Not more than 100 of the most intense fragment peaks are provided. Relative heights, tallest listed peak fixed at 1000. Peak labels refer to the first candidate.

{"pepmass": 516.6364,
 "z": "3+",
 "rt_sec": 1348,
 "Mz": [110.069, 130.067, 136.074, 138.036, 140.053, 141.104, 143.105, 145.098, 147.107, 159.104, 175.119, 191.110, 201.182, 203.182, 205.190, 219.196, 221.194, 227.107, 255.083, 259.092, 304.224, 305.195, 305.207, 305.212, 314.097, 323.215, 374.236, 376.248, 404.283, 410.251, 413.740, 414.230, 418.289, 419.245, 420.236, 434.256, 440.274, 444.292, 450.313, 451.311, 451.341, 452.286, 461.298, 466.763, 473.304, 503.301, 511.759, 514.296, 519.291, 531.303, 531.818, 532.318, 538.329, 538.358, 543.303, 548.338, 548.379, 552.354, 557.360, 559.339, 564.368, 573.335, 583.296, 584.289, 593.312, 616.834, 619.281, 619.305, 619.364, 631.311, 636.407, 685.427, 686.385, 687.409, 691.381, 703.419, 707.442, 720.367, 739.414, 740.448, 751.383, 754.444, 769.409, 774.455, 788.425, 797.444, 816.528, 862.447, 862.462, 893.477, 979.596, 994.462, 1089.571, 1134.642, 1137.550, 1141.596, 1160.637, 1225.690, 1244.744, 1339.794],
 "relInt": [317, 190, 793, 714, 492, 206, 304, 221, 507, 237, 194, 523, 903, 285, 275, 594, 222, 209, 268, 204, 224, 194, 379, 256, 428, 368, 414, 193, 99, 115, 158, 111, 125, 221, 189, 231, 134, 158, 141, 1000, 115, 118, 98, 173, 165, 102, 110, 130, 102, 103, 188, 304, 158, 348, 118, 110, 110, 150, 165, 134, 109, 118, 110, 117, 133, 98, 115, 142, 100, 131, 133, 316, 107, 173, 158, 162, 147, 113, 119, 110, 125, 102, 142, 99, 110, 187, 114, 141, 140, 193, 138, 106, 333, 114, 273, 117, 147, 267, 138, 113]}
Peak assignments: y1 at 175.119, y5 at 619.305, b4 at 816.528, b7^2 at 573.335, b8 at 1244.744, b9^2 at 687.409, y7-H2O^2 at 414.230, b3-H2O at 685.427, prec^2 at 774.455, tag ion at 305.212
Assignment: (itraq8)-RLELLSEVER [90%]
Modifications: an iTRAQ 8-plex tag on the N-terminus | Theoretical neutral mass: 1546.8986 Da | Share of listed intensity explained: 8% | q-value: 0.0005 | Residues the ladder does not order: R1-L4, S6-E7

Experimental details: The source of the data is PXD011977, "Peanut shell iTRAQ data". Organism(s): Arachis hypogaea. Sample conditions: run type: fraction series; material: shell; extract: high-pH reversed-phase peptide fraction; itraq channels: mixed treatment conditions. Cleaved with trypsin. Spectra were acquired on TripleTOF 5600.